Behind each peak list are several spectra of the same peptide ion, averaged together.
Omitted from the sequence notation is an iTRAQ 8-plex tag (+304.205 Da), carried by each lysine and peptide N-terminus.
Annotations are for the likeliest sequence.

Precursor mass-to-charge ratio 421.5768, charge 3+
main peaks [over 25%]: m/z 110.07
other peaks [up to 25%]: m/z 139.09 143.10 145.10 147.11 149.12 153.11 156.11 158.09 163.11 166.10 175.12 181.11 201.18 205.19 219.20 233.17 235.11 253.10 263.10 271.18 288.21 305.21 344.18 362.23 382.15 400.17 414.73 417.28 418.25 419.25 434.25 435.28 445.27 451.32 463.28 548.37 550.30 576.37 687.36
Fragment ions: 110.07 imm H; 158.09 y1-17; 175.12 y1; 235.11 DF-28 internal; 253.10 HD internal; 263.10 DF internal; 271.18 y2-17; 288.21 y2; 305.21 intact tag; 344.18 y5(2+); 362.23 b1; 400.17 HDF internal; 414.73 b5(2+); 418.25 y3-17; 435.28 y3; 445.27 b2-18; 463.28 b2; 548.37 a3; 550.30 y4; 576.37 b3; 687.36 y5
Call: GTLHDFLR
How sure: 99%
Molecular formula: C50[13C]7H91N16[15N]O15
Share of listed intensity explained: 81%
Source protein: Phenylalanine--tRNA ligase alpha subunit (pheS, P08312)
Protein positions: 225-232

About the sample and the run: organism=Escherichia coli. Fragmentation | HCD.